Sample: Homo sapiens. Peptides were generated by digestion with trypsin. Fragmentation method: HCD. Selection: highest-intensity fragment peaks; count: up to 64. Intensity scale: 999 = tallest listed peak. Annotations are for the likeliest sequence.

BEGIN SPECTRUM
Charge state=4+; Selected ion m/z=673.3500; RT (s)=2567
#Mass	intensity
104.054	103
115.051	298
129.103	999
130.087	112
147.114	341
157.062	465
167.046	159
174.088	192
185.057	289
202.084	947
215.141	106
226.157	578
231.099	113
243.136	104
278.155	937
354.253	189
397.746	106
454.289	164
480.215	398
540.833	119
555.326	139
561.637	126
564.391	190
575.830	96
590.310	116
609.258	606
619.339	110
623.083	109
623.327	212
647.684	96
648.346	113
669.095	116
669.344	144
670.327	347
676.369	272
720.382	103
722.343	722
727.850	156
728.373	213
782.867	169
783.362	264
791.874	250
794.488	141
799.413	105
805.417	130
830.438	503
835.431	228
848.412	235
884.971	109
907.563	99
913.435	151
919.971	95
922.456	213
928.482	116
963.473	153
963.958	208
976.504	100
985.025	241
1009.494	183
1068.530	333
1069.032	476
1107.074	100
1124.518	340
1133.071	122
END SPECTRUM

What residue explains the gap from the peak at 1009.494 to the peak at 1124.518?
Between the peaks lies a gap of 115.024, matching aspartate (D), for which the residue mass is 115.027.

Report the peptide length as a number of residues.
Its length is 24 residues.

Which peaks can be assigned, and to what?
y1 +K at 147.11, y2 +M at 278.16, y4 +SD at 480.22, y5 +E at 609.26, y6 +L at 722.34, y7 +L at 835.43, y8 +S at 922.46, y9 +S at 1009.49, y10 +D at 1124.52, y12++ +SK at 670.33, y13++ +D at 727.85, y14++ +Q at 791.87, y15++ +I at 848.41, y17++ +TE at 963.47, y19++ +PI at 1068.53, y22+++ +PKK at 830.44, y22++++ at 623.08, b2 +SN at 202.08, b5 +PKK at 555.33, b12++ at 676.37, b16++ at 884.97, b16+++ at 590.31, b17++ +S at 928.48, b18++ +L at 985.03, y1-H2O at 129.10, y1-NH3 at 130.09, y14-H2O++ at 782.87, y14-NH3++ at 783.36, b2-NH3 at 185.06, b17-NH3++ at 919.97, b18-NH3++ at 976.50, a2 at 174.09, precursor-NH3++++ at 669.10, int. IT at 215.14, int. PK at 226.16, int. TE at 231.10, int. EI at 243.14, int. PKK at 354.25, int. PKKPI at 564.39, imm M at 104.05, precursor-NH3++++ 13C at 669.34, y19++ 13C at 1069.03

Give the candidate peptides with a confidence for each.
SNPKKPITEIQDSKDSSLLESDMK
Confidence: 99%
Runners-up: none close